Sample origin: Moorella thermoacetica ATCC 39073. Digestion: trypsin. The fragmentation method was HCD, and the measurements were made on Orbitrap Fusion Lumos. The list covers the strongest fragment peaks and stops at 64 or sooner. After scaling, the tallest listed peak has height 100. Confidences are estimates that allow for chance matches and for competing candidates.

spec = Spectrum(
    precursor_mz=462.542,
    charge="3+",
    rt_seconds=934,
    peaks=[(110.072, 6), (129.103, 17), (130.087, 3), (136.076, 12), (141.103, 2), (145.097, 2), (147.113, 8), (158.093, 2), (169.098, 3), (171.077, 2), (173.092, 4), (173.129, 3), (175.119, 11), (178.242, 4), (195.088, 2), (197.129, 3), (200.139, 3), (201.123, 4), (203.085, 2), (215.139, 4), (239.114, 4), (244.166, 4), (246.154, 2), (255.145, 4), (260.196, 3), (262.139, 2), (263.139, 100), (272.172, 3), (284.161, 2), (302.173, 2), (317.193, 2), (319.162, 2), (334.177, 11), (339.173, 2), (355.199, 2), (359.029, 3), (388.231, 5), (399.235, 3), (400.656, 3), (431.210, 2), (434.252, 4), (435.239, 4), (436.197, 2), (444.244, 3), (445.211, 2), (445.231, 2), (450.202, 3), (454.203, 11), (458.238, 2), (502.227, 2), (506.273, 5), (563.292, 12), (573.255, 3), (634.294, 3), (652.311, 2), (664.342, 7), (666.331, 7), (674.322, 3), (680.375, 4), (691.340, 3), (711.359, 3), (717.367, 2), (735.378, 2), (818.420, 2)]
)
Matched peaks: 175.119: y1 +R, 246.154: y2 +A, 317.193: y3 +A, 388.231: y4 +A, 666.331: y6 +DY, 502.227: b4, 573.255: b5 +A, 158.093: y1-NH3, 136.076: imm(Y)
Interpretation: SREEAM[Oxidation]DYAAAR
Reliability: 90%
Alternatives: none found
PTMs: oxidation on M6
Molecular formula: C55H88N18O22S
Matched intensity: 13%
Cleavages seen: 7 of 11
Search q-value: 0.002
Neutral mass: 1384.604 Da